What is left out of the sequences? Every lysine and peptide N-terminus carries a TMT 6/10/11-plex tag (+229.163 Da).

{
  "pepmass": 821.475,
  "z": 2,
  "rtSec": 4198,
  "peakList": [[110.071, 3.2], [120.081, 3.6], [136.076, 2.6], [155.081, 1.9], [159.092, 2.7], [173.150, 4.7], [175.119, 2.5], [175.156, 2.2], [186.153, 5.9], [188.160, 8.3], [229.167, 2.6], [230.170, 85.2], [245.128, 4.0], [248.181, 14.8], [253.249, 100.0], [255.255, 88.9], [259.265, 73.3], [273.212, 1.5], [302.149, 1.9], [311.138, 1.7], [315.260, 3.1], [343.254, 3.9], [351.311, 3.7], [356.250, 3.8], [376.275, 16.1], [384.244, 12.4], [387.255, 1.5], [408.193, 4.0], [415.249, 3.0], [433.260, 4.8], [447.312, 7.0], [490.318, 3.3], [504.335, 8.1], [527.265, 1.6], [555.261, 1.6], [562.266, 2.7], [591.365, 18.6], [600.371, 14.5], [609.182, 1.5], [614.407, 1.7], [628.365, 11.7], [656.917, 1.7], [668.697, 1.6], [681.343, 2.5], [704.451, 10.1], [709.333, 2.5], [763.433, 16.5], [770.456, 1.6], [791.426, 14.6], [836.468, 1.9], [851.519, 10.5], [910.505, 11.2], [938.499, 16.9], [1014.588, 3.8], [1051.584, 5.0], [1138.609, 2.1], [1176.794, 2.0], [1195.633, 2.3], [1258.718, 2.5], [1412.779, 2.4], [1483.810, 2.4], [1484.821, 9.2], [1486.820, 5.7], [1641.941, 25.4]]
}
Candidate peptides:
- PGPFYFISGAK, secure
Mods: only the fixed ones
Molecular formula: C75[13C]8H122N14[15N]2O18
Calculated mass: 1640.9332 Da
Backbone bonds with an ion: 8 of 10
Source protein: Phytocyanin domain-containing protein (KIW84_051134, A0A9D4WNC8)
Location: 104-114
Organism: Pisum sativum
Precursor neutral mass: 1640.935 Da
Annotated peaks: 120.081 [imm(F)], 136.076 [imm(Y)], 230.170 [tag ion], 302.149 [int GPF], 356.250 [a2], 376.275 [y1], 384.244 [b2], 408.193 [int PFY], 447.312 [y2], 504.335 [y3], 555.261 [int PFYF], 591.365 [y4], 600.371 [a4], 628.365 [b4], 704.451 [y5], 763.433 [a5], 791.426 [b5], 851.519 [y6], 910.505 [a6], 938.499 [b6], 1014.588 [y7], 1051.584 [b7], 1138.609 [b8], 1195.633 [b9], 1258.718 [y9], 1641.941 [precursor]

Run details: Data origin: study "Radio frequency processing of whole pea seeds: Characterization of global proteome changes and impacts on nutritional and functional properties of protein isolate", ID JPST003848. The origin of the sample is Lathyrus oleraceus subsp. oleraceus. Experimental condition: material: seed protein isolate. Digested with trypsin. Data acquired on Q Exactive.